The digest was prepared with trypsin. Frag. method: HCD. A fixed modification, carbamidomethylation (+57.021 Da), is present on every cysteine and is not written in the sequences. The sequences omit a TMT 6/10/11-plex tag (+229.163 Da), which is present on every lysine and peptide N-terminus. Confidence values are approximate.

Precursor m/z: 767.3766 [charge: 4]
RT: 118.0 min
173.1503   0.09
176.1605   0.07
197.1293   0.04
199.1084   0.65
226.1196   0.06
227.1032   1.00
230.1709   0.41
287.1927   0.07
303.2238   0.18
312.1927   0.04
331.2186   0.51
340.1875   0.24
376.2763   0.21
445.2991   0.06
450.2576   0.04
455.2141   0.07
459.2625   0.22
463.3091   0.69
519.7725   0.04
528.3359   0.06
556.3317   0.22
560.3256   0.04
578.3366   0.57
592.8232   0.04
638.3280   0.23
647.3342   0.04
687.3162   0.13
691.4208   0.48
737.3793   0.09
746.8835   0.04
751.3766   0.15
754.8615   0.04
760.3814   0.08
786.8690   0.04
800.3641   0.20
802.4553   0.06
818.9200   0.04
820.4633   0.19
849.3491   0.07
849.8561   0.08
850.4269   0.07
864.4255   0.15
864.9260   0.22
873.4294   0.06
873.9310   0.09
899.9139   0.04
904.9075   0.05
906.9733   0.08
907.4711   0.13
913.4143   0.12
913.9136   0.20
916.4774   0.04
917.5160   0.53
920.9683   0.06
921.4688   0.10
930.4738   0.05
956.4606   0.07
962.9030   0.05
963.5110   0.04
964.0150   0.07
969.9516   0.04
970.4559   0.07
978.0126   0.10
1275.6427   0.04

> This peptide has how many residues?
Length: 22 residues.

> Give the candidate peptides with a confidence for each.
#1 TPQPCS[+79.9663]RPAS[+79.9663]PEPELLPELDSK, confident

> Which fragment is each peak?
199.1084 [PE-CO internal] | 226.1196 [PQ internal] | 227.1032 [PE internal] | 230.1709 [intact tag] | 303.2238 [a1] | 331.2186 [b1] | 340.1875 [PEL internal] | 376.2763 [y1] | 445.2991 [y2-H2O] | 450.2576 [y6-H2O++] | 455.2141 [PELD internal] | 459.2625 [y6++] | 463.3091 [y2] | 519.7725 [b7-H3PO4++] | 528.3359 [a3] | 556.3317 [b3] | 560.3256 [y3-H2O] | 578.3366 [y3] | 687.3162 [b10-H3PO4++] | 691.4208 [y4] | 800.3641 [b12-H3PO4++] | 802.4553 [y5-H2O] | 820.4633 [y5] | 849.3491 [b12++] | 849.8561 [b12++ isotope] | 873.4294 [y13-NH3++] | 873.9310 [y13-NH3++ isotope] | 913.4143 [b14-H3PO4++] | 913.9136 [b14-H3PO4++ isotope] | 917.5160 [y6] | 969.9516 [b15-H3PO4++] | 970.4559 [b15-H3PO4++ isotope]

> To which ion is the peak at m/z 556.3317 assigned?
It is b3 at m/z 556.3317: the first 3 residues (TPQ), charge 1+.